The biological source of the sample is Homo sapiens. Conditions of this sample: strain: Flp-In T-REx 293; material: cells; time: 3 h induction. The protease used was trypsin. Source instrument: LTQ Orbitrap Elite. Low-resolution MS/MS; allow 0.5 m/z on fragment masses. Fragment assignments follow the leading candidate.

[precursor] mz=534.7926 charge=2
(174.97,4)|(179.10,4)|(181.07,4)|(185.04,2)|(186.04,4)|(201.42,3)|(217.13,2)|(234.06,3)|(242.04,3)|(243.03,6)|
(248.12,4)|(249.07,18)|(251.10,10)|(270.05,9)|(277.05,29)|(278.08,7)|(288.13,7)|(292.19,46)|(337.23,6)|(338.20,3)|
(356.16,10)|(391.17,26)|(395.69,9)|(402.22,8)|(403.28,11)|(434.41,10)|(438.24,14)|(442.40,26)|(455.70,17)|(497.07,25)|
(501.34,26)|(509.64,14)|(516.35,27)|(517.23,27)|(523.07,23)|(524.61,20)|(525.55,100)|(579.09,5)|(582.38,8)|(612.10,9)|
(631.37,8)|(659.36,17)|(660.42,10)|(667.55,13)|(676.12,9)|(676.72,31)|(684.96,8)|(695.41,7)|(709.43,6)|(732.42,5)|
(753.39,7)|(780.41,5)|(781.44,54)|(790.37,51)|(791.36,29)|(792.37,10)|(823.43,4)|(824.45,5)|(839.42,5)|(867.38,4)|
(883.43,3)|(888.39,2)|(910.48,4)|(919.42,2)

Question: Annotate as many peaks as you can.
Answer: y1 +R(+6.02) 181.07, y3 +GV 337.23, y4 +T 438.24, y7 +PFV 781.44, y7(2+) 391.17, y8 +E 910.48, y8(2+) 455.70, b3 +GTE 288.13, b6 +PFV 631.37, b7 +T 732.42, b9 +GV 888.39, b3-H2O 270.05, precursor-H2O(2+) 525.55

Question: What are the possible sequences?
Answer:
* GTEPFVTGVR(+6.02)	near certain, 98%